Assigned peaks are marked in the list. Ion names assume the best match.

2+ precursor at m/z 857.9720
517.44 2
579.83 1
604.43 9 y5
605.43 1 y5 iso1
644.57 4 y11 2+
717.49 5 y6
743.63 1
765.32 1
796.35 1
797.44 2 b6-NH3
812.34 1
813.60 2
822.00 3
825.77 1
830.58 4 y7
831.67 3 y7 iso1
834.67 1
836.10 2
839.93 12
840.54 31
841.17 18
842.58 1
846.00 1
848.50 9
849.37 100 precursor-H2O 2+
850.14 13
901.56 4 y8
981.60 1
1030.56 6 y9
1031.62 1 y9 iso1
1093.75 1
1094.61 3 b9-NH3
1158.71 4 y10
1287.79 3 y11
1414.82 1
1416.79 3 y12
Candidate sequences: {"(+57.02)-QLEEKEALISQLTR": "fairly high, 85%"}
Modified residues: carbamidomethylation on the N-terminus
Elemental formula: C73H127N21O26
Calculated monoisotopic mass: 1713.9261 Da
Precursor error: +1.9 ppm
Cleavages seen: 8 of 13
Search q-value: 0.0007
Residues the ladder does not order: Q1-L2, S10-R14

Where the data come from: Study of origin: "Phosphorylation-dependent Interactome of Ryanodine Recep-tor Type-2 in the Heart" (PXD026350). Derived from Mus musculus. Recorded for this sample: material: heart ventricle lysate; treatment: anti-RyR2 antibody. Protein cleavage by trypsin. Recorded with CID fragmentation (instrument: LTQ Orbitrap Discovery). Fragment tolerance: 0.5 m/z.